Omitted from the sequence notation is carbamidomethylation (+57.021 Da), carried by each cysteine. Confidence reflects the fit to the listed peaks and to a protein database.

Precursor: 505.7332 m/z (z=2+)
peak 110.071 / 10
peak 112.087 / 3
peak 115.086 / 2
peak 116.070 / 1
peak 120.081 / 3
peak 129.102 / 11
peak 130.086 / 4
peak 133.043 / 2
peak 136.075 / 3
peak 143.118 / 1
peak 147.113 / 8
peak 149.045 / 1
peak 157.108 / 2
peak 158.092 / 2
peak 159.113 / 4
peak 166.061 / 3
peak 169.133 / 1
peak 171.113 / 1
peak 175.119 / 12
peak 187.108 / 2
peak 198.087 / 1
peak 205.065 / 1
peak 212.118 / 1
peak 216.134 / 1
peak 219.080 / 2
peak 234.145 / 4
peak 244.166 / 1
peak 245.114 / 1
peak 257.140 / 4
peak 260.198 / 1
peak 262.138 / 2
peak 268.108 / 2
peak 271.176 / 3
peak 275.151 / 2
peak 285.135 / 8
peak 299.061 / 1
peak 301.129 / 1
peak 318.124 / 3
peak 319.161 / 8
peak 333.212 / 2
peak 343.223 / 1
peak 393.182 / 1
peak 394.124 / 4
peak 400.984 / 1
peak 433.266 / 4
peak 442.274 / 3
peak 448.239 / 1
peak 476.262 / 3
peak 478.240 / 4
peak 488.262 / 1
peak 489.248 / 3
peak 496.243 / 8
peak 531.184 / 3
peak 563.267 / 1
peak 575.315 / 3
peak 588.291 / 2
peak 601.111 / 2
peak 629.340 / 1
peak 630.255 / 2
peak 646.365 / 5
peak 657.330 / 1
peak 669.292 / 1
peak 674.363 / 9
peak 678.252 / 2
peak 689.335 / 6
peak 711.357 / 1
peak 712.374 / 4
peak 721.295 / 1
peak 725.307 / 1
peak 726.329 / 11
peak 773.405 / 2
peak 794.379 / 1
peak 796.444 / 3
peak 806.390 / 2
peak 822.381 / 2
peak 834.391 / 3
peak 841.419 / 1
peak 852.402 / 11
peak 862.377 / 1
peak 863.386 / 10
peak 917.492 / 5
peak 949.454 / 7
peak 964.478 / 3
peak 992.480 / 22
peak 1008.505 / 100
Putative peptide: FHYDDVSK
Est. probability: 99%
Runners-up: none in contention
Molecular formula: C46H63N11O15
Precursor mass error: +1.3 ppm
Share of listed intensity explained: 21%
Precursor neutral mass: 1009.452 Da
Peaks accounted for:
H immonium 110.071
F immonium 120.081
y1-18 129.102
y1-17 130.086
Y immonium 136.075
y1 147.113
y2-18 216.134
y2 234.145
a2 257.140
b2 285.135
y3 333.212
y4 448.239
y5 563.267
b5 678.252
y6 726.329
y7 863.386

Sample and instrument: The protease used was trypsin. Data were collected on Orbitrap Exploris 480.